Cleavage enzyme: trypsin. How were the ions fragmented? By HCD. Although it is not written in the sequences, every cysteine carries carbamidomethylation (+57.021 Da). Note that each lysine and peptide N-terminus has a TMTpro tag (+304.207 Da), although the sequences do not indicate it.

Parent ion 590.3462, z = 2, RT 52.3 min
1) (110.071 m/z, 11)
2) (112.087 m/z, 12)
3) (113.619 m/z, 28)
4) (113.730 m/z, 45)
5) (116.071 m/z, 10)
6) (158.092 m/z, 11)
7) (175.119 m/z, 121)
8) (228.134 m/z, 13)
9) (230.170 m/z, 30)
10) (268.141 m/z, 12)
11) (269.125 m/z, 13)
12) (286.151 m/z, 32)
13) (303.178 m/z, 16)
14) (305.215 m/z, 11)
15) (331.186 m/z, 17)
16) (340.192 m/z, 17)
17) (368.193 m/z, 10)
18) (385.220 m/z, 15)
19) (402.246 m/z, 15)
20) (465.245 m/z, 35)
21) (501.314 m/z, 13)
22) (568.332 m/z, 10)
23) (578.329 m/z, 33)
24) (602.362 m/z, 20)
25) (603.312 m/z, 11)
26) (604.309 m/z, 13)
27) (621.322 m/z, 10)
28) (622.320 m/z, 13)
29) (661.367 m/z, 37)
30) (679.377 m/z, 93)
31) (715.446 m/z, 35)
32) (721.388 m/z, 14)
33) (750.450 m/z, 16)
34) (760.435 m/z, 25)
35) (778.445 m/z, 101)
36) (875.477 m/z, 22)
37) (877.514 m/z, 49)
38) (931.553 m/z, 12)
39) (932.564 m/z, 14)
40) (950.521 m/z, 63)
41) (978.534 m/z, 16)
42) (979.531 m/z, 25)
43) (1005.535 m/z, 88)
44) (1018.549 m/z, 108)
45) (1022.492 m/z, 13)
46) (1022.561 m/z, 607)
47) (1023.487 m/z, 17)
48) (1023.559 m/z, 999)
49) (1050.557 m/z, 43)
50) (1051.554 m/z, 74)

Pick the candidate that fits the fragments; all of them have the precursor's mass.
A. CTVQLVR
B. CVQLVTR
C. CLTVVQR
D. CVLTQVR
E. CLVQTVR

Candidate C.

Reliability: confident
Labelled peaks:
112.087  imm(R-17)
158.092  y1-17
175.119  y1
286.151  y2-17
303.178  y2
305.215  tag ion
385.220  y3-17
402.246  y3
465.245  b1
501.314  y4
578.329  b2
602.362  y5
661.367  b3-18
679.377  b3
715.446  y6
750.450  a4
760.435  b4-18
778.445  b4
877.514  b5